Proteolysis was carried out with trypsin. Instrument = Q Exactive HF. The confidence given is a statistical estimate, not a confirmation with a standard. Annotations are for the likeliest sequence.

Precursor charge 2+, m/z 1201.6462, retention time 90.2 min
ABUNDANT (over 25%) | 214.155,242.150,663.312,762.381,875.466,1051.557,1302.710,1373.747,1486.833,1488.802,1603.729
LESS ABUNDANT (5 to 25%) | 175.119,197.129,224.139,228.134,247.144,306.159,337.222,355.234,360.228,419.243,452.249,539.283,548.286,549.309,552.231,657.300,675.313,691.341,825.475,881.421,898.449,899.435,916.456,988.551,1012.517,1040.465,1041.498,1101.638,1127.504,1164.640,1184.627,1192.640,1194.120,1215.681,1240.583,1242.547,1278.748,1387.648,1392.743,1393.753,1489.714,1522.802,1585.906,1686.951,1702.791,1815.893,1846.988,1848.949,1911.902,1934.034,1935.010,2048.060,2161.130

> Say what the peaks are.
{"y12": 1373.747, "y13": 1486.833, "y11": 1302.710, "y5": 663.312, "y7": 875.466, "b2": 242.150, "a2": 214.155, "y6": 762.381, "b5-NH3": 539.283, "y15": 1686.951, "y8": 988.551, "y14": 1585.906, "y4": 548.286, "y18": 2048.060, "precursor-H2O^2": 1192.640, "y10": 1215.681, "y1": 175.119, "y16": 1846.988, "b3": 355.234, "b8-NH3": 899.435, "b8": 916.456, "int(IN)": 228.134, "y9": 1101.638, "y2": 306.159, "b8-H2O": 898.449, "y3": 419.243, "b4-NH3": 452.249, "y19": 2161.130, "b2-H2O": 224.139, "b9-NH3": 1012.517, "b3-H2O": 337.222}

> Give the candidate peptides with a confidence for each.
{"QIINSC(cam)TVIASNLLLVDEIMR": "99%"}

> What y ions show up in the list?
y1, y2, y3, y4, y5, y6, y7, y8, y9, y10, y11, y12, y13, y14, y15, y16, y18 and y19.